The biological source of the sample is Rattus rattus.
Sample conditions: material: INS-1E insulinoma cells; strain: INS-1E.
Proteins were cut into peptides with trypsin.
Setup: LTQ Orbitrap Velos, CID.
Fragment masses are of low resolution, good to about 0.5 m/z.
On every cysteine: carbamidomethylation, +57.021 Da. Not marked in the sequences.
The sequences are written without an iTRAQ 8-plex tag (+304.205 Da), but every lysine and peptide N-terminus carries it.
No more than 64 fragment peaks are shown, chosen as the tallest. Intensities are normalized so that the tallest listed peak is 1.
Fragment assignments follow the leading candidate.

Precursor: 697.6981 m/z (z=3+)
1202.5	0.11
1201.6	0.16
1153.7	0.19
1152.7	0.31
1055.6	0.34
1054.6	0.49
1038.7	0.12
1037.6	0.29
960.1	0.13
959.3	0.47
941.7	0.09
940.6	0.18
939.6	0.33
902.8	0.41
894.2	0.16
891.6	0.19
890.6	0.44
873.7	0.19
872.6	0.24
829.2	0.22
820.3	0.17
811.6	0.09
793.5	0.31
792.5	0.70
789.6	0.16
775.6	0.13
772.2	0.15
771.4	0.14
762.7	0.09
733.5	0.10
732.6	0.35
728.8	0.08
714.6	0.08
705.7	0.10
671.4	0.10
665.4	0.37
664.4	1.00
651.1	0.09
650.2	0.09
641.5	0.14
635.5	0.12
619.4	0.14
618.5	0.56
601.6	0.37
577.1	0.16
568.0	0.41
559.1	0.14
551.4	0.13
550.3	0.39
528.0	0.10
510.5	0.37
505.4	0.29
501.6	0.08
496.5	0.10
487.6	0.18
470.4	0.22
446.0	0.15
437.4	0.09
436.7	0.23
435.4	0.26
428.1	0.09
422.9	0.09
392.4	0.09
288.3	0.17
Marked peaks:
288.3 → y2+ +LR
435.4 → y3+ +F
550.3 → y4+ +D
664.4 → y5+ +N
792.5 → y6+ +Q
939.6 → y7+ +F
470.4 → y7++
1054.6 → y8+ +D
528.0 → y8++
1201.6 → y9+ +F
601.6 → y9++
392.4 → b1+ +S
505.4 → b2+ +L
618.5 → b3+ +L
732.6 → b4+ +N
789.6 → b5+ +G
890.6 → b6+ +T
1037.6 → b7+ +F
1152.7 → b8+ +D
577.1 → b8++
714.6 → b10++ +FQ
829.2 → b12++ +ND
902.8 → b13++ +F
959.3 → b14++ +L
872.6 → b6-H2O+
510.5 → b7-H2O++
568.0 → b8-H2O++
641.5 → b9-H2O++
705.7 → b10-H2O++
771.4 → b11++ or b5-H2O+
551.4 → y4+ 13C
619.4 → b3+ 13C
665.4 → y5+ 13C
733.5 → b4+ 13C
793.5 → y6+ 13C
891.6 → b6+ 13C
940.6 → y7+ 13C
1038.7 → b7+ 13C
1055.6 → y8+ 13C
1153.7 → b8+ 13C
1202.5 → y9+ 13C
Candidate: SLLNGTFDFQNDFLR (confidence 99%)
Modified residues: only the fixed ones | Explained intensity: 80% | Cleavages seen: 14 of 14 | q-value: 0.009 | Protein match: Signal recognition particle receptor subunit alpha (Srpra, Q3KRC3) | Peptide ends: one end was not made by the enzyme | Residues the ladder does not order: none